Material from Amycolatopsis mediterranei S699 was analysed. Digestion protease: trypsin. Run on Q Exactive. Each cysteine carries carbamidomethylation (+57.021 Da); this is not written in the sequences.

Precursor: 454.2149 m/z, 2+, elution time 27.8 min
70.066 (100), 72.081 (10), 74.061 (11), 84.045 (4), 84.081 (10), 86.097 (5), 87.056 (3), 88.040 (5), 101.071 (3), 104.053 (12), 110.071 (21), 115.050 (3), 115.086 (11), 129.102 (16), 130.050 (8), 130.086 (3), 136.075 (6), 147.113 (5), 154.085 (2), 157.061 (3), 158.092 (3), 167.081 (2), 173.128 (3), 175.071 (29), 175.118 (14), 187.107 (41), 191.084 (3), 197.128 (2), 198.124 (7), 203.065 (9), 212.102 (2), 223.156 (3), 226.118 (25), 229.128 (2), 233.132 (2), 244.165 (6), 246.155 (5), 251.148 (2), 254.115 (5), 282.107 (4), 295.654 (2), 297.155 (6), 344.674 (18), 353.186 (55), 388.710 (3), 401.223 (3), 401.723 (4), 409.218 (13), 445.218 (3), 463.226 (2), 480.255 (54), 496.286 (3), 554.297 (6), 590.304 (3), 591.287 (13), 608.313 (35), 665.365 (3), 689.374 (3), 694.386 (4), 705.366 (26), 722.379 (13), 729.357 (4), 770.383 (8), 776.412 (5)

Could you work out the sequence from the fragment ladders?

Precursor m/z 454.2149 at 2+ works out to 906.415 Da neutral mass.

y series, C-terminal end first, starting from the mass of water plus a proton (19.018):
y1 175.118: +156.100 = R
y2 246.155: +71.037 = A
y3 409.218: +163.063 = Y
y4 480.255: +71.037 = A
y5 608.313: +128.058 = Q
y6 705.366: +97.053 = P
What is left from the last y ion to MH+: 202.06 = possibly D + S

Putting the steps together: <gap 202.06>PQAYAR. This is not a full sequence.

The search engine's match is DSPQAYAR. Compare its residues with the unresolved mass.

202.06: DS, 202.059 by calculation
Its calculated mass is 906.420 Da, and the precursor gives 906.415.

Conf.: high
Labelled peaks: 175.118 y(1); 246.155 y(2); 409.218 y(3); 480.255 y(4); 608.313 y(5); 705.366 y(6); 353.186 y(6)(2+); 203.065 b(2); 158.092 y(1)-NH3; 229.128 y(2)-NH3; 463.226 y(4)-NH3; 591.287 y(5)-NH3; 344.674 y(6)-NH3(2+); 282.107 b(3)-H2O; 88.040 a(1); 175.071 a(2); 198.124 int PQ-CO; 226.118 int PQ; 297.155 int PQA; 70.066 imm P; 84.045 imm Q-NH3; 101.071 imm Q; 136.075 imm Y